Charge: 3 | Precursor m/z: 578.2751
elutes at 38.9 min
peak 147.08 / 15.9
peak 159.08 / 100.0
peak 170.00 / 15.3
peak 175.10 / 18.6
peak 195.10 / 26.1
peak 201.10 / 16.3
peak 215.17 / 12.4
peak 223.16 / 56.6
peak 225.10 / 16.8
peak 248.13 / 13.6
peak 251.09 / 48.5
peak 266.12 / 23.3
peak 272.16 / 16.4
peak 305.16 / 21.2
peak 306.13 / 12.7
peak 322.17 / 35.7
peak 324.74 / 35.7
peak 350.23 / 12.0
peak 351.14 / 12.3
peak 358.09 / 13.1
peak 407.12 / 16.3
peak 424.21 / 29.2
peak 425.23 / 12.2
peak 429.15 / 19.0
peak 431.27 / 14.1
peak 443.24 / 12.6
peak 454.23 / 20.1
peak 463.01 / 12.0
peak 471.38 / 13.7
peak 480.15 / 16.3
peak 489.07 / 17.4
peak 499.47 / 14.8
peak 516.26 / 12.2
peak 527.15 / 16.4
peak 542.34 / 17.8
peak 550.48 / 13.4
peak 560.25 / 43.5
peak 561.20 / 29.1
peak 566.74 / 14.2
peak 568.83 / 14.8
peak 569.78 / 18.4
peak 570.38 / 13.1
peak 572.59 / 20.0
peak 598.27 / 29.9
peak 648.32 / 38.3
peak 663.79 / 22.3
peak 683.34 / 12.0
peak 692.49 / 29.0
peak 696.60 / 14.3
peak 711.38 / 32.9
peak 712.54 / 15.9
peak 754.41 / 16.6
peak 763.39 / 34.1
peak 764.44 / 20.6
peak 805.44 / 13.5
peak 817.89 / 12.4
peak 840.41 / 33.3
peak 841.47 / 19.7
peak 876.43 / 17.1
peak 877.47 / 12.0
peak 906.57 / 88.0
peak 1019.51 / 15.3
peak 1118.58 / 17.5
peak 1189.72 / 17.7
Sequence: WYGHALELDSHNYK
ID confidence: 99%
Chemical formula: C80H109N21O23
Intensity explained: 38%
Bonds covered: 9 of 13
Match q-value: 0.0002
Species: Trypanosoma brucei
Ion assignments:
ion	m/z
y1	147.08
y3	424.21
y5	648.32
y5++	324.74
y6	763.39
y7	876.43
y9	1118.58
y9++	560.25
y10	1189.72
y11++	663.79
y12++	692.49
b2	350.23
b3	407.12
b7++	429.15
a2	322.17
a4 or y13+++	516.26
precursor-H2O+++	572.59
imm(W)	159.08
y6 M+1	764.44
y7 M+1	877.47

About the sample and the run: The origin of the sample is Trypanosoma brucei. Conditions of this sample: strain: procyclic form 29-13; material: mitochondrial extract; extract: streptavidin pulldown of biotinylated proteins; genotype: RESC6-TurboID, RESC14 RNAi. Enzymatic digestion was performed using trypsin. Peptides were fragmented with HCD and the spectra were recorded on Orbitrap Fusion Lumos. Low-resolution MS/MS; allow 0.5 m/z on fragment masses.